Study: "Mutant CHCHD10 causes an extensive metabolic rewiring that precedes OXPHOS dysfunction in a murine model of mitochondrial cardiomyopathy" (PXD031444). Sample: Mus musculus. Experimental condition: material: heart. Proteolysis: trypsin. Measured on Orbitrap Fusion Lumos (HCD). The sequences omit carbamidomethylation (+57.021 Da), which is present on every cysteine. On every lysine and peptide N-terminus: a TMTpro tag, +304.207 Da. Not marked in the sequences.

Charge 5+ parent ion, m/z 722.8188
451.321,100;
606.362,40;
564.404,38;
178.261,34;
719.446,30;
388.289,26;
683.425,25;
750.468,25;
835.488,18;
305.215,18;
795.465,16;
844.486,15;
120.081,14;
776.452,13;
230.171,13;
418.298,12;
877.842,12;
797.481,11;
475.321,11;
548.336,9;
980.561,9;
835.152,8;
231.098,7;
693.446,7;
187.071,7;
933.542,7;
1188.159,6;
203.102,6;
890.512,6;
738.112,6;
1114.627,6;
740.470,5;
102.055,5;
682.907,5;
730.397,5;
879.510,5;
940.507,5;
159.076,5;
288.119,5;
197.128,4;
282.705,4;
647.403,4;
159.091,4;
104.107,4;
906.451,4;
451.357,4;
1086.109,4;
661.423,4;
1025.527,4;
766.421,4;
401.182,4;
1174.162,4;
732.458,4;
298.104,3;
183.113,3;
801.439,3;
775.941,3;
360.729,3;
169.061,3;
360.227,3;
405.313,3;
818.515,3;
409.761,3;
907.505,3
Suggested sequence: LGMIVDKIDADKDGFVTEGELK [very strong, 99%]
Share of listed intensity explained: 69%
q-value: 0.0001
From protein: Calumenin (Calu, Q6XLQ8)
Peak labels: Imm-E = 102.055, Imm-F = 120.081, int DA-CO = 159.076, int DA = 187.071, int TE-CO = 203.102, int TE = 231.098, y2 2+ = 282.705, int TEG = 288.119, intact tag = 305.215, b1 = 418.298, y1 = 451.321, b2 = 475.321, int DK = 548.336, y2 = 564.404, b3 = 606.362, int VDK = 647.403, int DKI = 661.423, b7 2+ = 683.425, y3 = 693.446, b4 = 719.446, y4-H2O = 732.458, b12 3+ = 738.112, y4 = 750.468, b13 3+ = 776.452, b14 3+ = 795.465, b9 2+ = 797.481, b5 = 818.515, b15 3+ = 844.486, y5 = 879.510, b11 2+ = 890.512, b6 = 933.542, y6 = 980.561